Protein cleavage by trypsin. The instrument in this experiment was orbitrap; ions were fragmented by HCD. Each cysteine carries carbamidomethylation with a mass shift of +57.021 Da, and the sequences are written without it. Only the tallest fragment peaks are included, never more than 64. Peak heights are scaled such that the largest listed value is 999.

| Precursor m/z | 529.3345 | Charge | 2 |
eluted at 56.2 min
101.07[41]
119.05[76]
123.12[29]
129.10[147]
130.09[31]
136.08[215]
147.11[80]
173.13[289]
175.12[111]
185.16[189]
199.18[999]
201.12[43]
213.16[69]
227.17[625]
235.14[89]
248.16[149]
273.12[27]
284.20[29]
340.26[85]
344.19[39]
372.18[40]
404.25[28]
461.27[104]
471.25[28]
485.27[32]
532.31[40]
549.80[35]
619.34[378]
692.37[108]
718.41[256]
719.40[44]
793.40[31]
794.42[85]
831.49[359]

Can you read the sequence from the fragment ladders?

The neutral mass calculated from the precursor m/z 529.3345 and charge 2+ is 1056.654 Da.

Stepping through the y ions from the C-terminus, beginning from water plus a proton (19.018):
y1 147.11: +128.09 = K
y2 248.16: +101.05 = T
y? 404.25: +156.09 = a gap consistent with R, or G + V
y? 461.27: +57.02 = G
y? 532.31: +71.04 = A
y? 619.34: +87.03 = S
y? 718.41: +99.07 = V
y? 831.49: +113.08 = L/I
Subtract the last y ion from the whole peptide (MH+): 226.17 = perhaps L/I + L/I

b ladder, read from the N-terminal end, beginning with a proton (1.007):
b2 227.17: +226.16 = perhaps L/I + L/I
b3 340.26: +113.09 = L/I

Together the steps give [gap 226.16]LVSAG[gap 156.09]TK, with each open stretch written as its mass. L stands for leucine or isoleucine, which have the same mass.

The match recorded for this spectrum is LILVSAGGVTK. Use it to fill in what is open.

226.16 Da is LI, whose residues add up to 226.168.
156.09 Da is GV, whose residues add up to 156.090.
Peptide mass: 1056.654 Da (calculated).

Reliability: secure, 99%
Peak annotations: 129.10 = y1-H2O, 130.09 = y1-NH3, 147.11 = y1, 173.13 = internal VT-CO, 185.16 = internal LV-CO, 199.18 = a2, 201.12 = internal VT, 213.16 = internal LV, 227.17 = b2, 248.16 = y2, 273.12 = internal SAGG, 340.26 = b3, 404.25 = y4, 461.27 = y5, 532.31 = y6, 619.34 = y7, 718.41 = y8, 831.49 = y9